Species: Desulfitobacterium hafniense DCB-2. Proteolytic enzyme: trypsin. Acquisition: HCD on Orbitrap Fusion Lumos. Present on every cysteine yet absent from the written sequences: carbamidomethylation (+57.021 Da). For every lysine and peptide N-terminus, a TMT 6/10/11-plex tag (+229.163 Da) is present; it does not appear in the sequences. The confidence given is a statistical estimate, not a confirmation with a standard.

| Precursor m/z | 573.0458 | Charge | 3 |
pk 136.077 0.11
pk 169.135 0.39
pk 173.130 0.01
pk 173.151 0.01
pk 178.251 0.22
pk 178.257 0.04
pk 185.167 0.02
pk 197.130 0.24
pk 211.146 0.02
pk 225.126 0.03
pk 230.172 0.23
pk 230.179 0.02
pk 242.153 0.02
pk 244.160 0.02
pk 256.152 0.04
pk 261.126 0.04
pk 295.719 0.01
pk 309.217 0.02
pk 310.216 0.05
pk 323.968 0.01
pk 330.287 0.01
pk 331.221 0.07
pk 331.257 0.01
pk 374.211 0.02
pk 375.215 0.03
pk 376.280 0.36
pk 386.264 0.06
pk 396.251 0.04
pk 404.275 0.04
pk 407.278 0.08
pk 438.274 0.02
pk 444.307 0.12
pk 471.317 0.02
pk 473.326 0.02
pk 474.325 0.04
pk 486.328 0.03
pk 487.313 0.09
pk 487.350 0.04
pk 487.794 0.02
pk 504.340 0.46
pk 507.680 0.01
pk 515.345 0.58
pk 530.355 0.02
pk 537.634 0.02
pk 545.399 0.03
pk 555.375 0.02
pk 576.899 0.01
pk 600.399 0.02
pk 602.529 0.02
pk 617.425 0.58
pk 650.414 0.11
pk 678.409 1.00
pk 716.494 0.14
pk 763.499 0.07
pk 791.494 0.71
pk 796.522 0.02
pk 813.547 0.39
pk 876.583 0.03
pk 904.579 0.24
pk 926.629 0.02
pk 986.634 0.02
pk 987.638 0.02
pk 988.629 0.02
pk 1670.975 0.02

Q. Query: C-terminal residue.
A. Lysine, symbol K.

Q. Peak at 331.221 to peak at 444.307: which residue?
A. The distance between the peaks is 113.086, which fits the residue mass of leucine or isoleucine (L/I), 113.084.

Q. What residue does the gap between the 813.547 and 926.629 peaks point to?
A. A difference of 113.082 is observed; it matches leucine or isoleucine (L/I), residue mass 113.084.

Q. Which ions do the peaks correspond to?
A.
376.280: y1 +K
504.340: y2 +Q
617.425: y3 +L
309.217: y3(2+)
716.494: y4 +V
813.547: y5 +P
407.278: y5(2+)
926.629: y6 +L
331.221: b1 +T
444.307: b2 +L
515.345: b3 +A
678.409: b4 +Y
791.494: b5 +L
904.579: b6 +L
486.328: y2-18
487.313: y2-17
244.160: y2-17(2+)
600.399: y3-17
796.522: y5-17
487.350: a3
650.414: a4
763.499: a5
876.583: a6
169.135: PV-28 internal
197.130: PV internal
211.146: LP internal
242.153: LQ internal
310.216: LPV internal
438.274: PVLQ internal
136.077: immonium Y
230.172: intact tag

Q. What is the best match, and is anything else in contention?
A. TLAYLLPVLQK - 0.99

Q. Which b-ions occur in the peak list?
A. b1, b2, b3, b4, b5 and b6.